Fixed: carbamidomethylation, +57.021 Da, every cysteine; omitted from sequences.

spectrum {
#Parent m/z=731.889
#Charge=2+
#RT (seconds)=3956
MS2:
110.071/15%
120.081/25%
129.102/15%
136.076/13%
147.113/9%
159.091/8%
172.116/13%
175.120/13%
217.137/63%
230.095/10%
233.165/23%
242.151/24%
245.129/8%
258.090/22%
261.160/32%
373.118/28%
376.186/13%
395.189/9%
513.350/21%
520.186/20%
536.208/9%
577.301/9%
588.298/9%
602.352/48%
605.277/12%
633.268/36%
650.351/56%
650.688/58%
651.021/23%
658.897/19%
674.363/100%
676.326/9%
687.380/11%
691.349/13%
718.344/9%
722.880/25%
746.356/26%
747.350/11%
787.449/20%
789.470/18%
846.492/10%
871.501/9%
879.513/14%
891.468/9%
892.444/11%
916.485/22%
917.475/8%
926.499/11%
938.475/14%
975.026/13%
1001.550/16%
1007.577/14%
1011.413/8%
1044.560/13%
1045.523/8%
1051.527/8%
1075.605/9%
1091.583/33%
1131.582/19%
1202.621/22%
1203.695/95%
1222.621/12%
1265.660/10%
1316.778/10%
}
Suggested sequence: LFASQEIPASPFR - 99%
PTMs: none | Molecular formula: C68H103N17O19 | Calculated mass: 1461.7616 Da | Share of listed intensity explained: 25% | Bonds covered: 7 of 12 | Species: Mus musculus | Specificity: one end was not made by the enzyme | Stretches of unproven order: L1-F2, P8-F12
Ions assigned:
674.363: y6
261.160: b2
120.081: imm. F
722.880: precursor-H2O++
233.165: a2
1202.621: y11
916.485: y8
787.449: y7
1131.582: y10
175.120: y1
1044.560: y9
676.326: b6

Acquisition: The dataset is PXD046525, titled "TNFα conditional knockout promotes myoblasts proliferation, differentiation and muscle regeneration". Sample: Mus musculus. The sample: material: primary myoblasts; genotype: floxed control (Tnf flox); time: 2 days differentiation; extract: cytoplasmic protein fraction. Proteins were subjected to digestion with trypsin. The instrument was Orbitrap Exploris 480, and the fragmentation method was HCD.